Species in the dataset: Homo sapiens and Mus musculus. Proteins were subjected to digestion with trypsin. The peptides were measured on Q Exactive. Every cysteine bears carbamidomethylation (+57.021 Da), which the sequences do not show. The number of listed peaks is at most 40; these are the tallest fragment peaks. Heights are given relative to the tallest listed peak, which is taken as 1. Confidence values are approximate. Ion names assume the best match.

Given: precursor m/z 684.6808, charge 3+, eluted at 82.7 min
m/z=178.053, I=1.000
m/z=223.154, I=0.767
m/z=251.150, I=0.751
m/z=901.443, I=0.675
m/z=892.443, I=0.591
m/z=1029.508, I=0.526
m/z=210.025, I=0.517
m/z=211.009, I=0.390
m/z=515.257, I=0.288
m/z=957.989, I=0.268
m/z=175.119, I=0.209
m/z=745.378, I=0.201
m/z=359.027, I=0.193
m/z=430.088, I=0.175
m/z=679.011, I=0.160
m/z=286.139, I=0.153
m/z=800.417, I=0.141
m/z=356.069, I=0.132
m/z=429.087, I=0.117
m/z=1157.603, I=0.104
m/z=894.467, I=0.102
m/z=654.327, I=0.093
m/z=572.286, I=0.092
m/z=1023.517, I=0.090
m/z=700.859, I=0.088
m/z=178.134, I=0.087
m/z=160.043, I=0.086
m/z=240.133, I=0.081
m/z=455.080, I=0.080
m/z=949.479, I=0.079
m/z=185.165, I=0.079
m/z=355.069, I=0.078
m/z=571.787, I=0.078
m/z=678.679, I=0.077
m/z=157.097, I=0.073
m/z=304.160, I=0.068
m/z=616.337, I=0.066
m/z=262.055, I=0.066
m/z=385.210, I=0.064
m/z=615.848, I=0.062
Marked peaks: y1 +R at 175.119; y2 +E at 304.160; y5 +QAI at 616.337; y6 +E at 745.378; y7 +F at 892.443; y8 +H at 1029.508; y8++ at 515.257; y9 +K at 1157.603; y13++ at 800.417; y14+++ +D at 572.286; y15++ +S at 901.443; y16++ +L at 957.989; b2 +HL at 251.150; b9 at 1023.517; b11++ +HF at 654.327; y16-NH3++ at 949.479; b10-H2O++ at 571.787; a2 at 223.154; precursor-H2O+++ at 678.679; precursor-H2O+++ 13C at 679.011
Interpretation: HLSDSINQKHFEQAIER, probability 0.99
PTMs: none; Calculated monoisotopic mass: 2051.0185 Da; Precursor error: +1.0 ppm; Matched intensity: 60%; Bond coverage: 11 of 16; Protein: Mitochondrial inner membrane m-AAA protease component AFG3L2 (AFG3L2, Q9Y4W6); Precursor neutral mass: 2051.021 Da; Order not fixed by the main ion series: S5-Q8, Q13-I15